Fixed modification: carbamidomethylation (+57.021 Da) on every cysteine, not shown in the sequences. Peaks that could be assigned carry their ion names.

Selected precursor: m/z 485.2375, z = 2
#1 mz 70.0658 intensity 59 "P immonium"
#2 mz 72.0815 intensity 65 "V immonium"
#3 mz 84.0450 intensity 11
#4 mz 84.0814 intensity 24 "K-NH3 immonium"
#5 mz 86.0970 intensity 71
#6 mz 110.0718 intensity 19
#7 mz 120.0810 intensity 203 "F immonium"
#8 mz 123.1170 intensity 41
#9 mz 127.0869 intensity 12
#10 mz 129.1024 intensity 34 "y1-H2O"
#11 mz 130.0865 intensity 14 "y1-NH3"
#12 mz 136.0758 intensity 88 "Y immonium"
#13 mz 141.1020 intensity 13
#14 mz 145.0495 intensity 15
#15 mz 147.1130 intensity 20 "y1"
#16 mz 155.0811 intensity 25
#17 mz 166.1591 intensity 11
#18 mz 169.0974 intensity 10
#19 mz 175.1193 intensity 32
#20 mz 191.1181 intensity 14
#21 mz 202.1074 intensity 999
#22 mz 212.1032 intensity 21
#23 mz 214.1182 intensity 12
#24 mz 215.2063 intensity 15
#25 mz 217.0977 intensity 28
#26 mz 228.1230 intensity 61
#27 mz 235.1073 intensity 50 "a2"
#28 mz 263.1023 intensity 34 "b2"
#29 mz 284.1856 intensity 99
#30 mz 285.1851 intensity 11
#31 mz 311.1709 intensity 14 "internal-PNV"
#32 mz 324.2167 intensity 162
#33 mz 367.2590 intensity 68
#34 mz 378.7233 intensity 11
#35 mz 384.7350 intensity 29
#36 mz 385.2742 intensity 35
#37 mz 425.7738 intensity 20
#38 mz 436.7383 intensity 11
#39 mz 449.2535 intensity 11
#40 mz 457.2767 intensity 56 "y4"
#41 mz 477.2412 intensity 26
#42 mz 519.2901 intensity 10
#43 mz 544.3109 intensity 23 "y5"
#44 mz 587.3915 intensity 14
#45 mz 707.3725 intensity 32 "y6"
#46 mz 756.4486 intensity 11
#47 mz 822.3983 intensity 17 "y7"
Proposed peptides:
* FDYSPNVK: high
Modifications: none | Chemical formula: C45H64N10O14 | Calculated monoisotopic mass: 968.4603 Da | Intensity explained: 28% | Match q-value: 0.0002 | Protein: Oxidoreductase FAD/NAD(P)-binding domain-containing protein (Esi_0111_0012, D8LCT8) | Location: 23-30 | Taxon: Ectocarpus siliculosus | Neutral mass: 968.460 Da

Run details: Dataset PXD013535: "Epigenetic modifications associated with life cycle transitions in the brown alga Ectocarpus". Species sampled: Ectocarpus siliculosus. Recorded for this sample: strain: Ec32; material: histones from isolated nuclei; extract: acid-extracted histones, SDS-PAGE gel band, protease digest. The protease used was trypsin. Which instrument and fragmentation? Q Exactive HF-X and HCD.